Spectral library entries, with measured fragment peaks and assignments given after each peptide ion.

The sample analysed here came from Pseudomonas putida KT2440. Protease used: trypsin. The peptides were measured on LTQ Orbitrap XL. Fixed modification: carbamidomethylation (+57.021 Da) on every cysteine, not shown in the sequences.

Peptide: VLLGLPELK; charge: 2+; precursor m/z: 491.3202
```text
70.066|7% <Imm-P>
72.081|55% <Imm-V>
86.097|82% <Imm-L/I>
120.081|5%
129.102|2% <y1-H2O>
147.112|1% <y1>
185.164|100% <a2>
199.180|5%
213.159|56% <b2>
227.102|7% <int. PE>
260.196|11% <y2>
340.185|7% <int. LPE>
486.291|45% <y4>
510.291|3%
599.370|1% <y5>
656.394|34% <y6>
769.478|58% <y7>
882.566|5% <y8>
```
ID confidence: 0.99

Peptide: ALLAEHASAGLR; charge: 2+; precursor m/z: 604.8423
```text
84.081|85%
86.097|88% <Imm-L/I>
129.102|100%
157.133|26% <a2>
175.118|13% <y1>
185.128|54% <b2>
298.212|23% <b3>
355.203|40%
356.199|21% <y7^2>
456.240|13% <y9^2>
512.782|39% <y10^2>
574.333|23% <y6>
708.339|36%
709.386|54%
710.403|6%
711.390|44% <y7>
821.431|12%
840.433|27% <y8>
911.471|36% <y9>
1007.503|7%
1008.505|28%
1079.543|32%
```
ID confidence: 0.99

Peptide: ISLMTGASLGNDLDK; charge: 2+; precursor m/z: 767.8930
```text
129.102|18% <y1-H2O>
173.128|10% <a2>
183.113|9% <b2-H2O>
200.140|8%
201.123|40% <b2>
217.137|4%
296.197|87% <b3-H2O>
314.207|35% <b3>
332.164|4% <int. SLM>
415.203|8%
661.311|45% <y6>
757.894|14%
758.390|39%
774.405|14% <y7>
861.433|46% <y8>
932.464|15% <y9>
989.491|82% <y10>
1078.502|8%
1090.533|100% <y11>
1206.600|4%
1221.572|41% <y12>
```
ID confidence: 0.99